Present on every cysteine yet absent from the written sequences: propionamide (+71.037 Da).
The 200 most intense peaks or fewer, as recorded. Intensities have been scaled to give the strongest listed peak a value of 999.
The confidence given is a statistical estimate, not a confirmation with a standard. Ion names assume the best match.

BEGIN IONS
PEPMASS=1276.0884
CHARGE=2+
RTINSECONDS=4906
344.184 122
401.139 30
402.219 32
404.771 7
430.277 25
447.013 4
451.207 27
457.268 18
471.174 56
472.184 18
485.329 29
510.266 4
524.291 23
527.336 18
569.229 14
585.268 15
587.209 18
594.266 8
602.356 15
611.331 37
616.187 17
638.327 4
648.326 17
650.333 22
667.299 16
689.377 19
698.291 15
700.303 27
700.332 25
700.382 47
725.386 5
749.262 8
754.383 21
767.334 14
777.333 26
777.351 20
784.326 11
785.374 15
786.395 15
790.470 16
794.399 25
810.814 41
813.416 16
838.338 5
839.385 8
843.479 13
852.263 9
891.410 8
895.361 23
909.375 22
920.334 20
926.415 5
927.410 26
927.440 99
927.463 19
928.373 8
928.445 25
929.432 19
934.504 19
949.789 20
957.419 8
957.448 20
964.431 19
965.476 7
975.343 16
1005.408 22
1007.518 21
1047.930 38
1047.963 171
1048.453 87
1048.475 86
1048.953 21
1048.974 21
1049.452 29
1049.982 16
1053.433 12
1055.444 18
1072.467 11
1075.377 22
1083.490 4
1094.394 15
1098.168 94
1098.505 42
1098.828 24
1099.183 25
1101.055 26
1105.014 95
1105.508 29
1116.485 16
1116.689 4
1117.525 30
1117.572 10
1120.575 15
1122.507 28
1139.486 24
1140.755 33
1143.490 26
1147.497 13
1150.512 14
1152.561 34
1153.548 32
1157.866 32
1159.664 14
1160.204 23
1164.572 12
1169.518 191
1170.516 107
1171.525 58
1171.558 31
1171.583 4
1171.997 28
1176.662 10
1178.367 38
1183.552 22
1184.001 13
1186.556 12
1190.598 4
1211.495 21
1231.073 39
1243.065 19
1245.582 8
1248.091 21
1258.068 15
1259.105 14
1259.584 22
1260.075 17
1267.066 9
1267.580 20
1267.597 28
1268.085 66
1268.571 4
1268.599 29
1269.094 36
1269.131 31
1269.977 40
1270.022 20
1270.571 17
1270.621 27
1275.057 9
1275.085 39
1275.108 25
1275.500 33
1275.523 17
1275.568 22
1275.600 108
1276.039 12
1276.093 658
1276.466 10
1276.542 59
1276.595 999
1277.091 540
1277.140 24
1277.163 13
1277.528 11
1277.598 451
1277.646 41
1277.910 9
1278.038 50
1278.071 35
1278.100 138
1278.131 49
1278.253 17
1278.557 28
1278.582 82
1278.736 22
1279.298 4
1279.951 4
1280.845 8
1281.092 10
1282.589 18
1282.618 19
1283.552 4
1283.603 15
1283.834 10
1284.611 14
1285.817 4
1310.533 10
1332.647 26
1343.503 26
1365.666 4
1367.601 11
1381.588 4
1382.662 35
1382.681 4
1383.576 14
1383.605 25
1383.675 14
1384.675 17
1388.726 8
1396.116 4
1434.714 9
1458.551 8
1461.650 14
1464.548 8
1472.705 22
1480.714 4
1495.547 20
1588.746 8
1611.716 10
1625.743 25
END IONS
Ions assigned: 524.291 y4, 638.327 y5 +N, 957.448 y8 +GDF, 1072.467 y9 +D, 1169.518 y10 +P, 1282.618 y11 +I, 1047.963 y19++, 344.184 b3 +TLE, 457.268 b4 +I, 611.331 b6 +PG, 725.386 b7 +N, 927.440 b9 +SD, 1382.662 b13, 1055.444 y9-NH3, 794.399 b8-H2O, 1267.066 precursor-H2O++, 1267.580 precursor-NH3++, 1276.093 precursor++, 928.445 b9 isotope, 1170.516 y10 isotope, 1171.525 y10 2nd isotope, 1276.595 precursor++ isotope, 1277.091 precursor++ 2nd isotope
Best candidate: TLEIPGNSDPNMIPDGDFNSYVR, strong, 90%
Formula: C110H167N29O39S
Calculated monoisotopic mass: 2550.1697 Da
Matched intensity: 42%
Backbone bonds with an ion: 11 of 22
Neutral mass: 2550.162 Da
Order not shown by the fragments: T1-E3, P5-G6, S8-D9, P10-M12, G16-F18, S20-R23

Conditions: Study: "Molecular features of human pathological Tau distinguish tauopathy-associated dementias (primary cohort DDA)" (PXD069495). Organism of origin: Homo sapiens. Pathological Tau was isolated from post-mortem brains of people with different tauopathies (Alzheimer disease, familial AD, chronic traumatic encephalopathy, corticobasal degeneration, Pick's disease, progressive supranuclear palsy, dementia with Lewy bodies) and healthy controls to map disease-specific post-translational modifications. This subset holds data-dependent acquisition runs of sarkosyl-insoluble Tau fractions from Alzheimer disease and chronic traumatic encephalopathy cases. Recorded for this sample: material: cerebral cortex; clinical group: chronic traumatic encephalopathy; extract: sarkosyl-insoluble fraction. Peptides were generated by digestion with trypsin. Instrument = timsTOF Pro.